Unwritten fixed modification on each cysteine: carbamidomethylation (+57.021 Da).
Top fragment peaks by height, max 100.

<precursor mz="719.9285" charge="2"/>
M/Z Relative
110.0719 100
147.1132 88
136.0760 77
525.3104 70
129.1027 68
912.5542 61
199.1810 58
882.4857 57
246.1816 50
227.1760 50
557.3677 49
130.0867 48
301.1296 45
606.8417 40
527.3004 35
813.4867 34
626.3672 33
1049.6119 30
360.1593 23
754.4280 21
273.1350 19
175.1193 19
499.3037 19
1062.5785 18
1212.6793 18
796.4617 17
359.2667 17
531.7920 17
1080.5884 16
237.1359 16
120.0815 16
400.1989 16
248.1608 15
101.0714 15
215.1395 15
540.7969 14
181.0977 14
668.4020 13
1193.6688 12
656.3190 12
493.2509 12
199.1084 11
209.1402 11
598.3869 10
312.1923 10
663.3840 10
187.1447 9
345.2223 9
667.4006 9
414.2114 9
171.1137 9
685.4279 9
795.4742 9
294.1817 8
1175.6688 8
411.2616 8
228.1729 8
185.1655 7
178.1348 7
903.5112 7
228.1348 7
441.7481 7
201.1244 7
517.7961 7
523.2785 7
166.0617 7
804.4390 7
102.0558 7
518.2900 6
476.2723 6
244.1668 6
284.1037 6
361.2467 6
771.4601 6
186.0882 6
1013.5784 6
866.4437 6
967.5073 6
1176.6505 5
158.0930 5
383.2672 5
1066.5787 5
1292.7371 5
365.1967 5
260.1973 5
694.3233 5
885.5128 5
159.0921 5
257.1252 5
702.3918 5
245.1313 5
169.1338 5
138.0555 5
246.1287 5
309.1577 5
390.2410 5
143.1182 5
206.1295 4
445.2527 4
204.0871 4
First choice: LLYHVQQPTLVK - confident
Molecular formula: C68H111N17O17; Explained intensity: 81%; Bonds covered: 10 of 11; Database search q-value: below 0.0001; Observed mass: 1437.842 Da; Order not fixed by the main ion series: P8-T9
Marked peaks:
147.1132 → y1 +K
246.1816 → y2 +V
359.2667 → y3 +L
557.3677 → y5 +PT
685.4279 → y6 +Q
813.4867 → y7 +Q
912.5542 → y8 +V
1049.6119 → y9 +H
525.3104 → y9^2
1212.6793 → y10 +Y
606.8417 → y10^2
663.3840 → y11^2 +L
227.1760 → b2 +LL
390.2410 → b3 +Y
527.3004 → b4 +H
626.3672 → b5 +V
754.4280 → b6 +Q
882.4857 → b7 +Q
441.7481 → b7^2
1080.5884 → b9 +PT
540.7969 → b9^2
1193.6688 → b10 +L
1292.7371 → b11 +V
129.1027 → y1-H2O
130.0867 → y1-NH3
228.1729 → y2-H2O
668.4020 → y6-NH3
795.4742 → y7-H2O
796.4617 → y7-NH3
1062.5785 → b9-H2O
531.7920 → b9-H2O^2
1175.6688 → b10-H2O
1176.6505 → b10-NH3
199.1810 → a2
499.3037 → a4
171.1137 → internal-PT-CO
181.0977 → internal-PT-H2O
187.1447 → internal-TL-CO
199.1084 → internal-PT
209.1402 → internal-HV-CO
215.1395 → internal-TL
228.1348 → internal-VQ
237.1359 → internal-HV
257.1252 → internal-QQ
273.1350 → internal-YH-CO
294.1817 → internal-PTL-H2O
301.1296 → internal-YH
312.1923 → internal-PTL
365.1967 → internal-HVQ
400.1989 → internal-YHV
411.2616 → internal-PTLV
493.2509 → internal-HVQQ
101.0714 → immonium Q
110.0719 → immonium H
136.0760 → immonium Y

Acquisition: Sample details: material: dried whole insect powder. The protease here was trypsin. These spectra were measured on Q Exactive HF.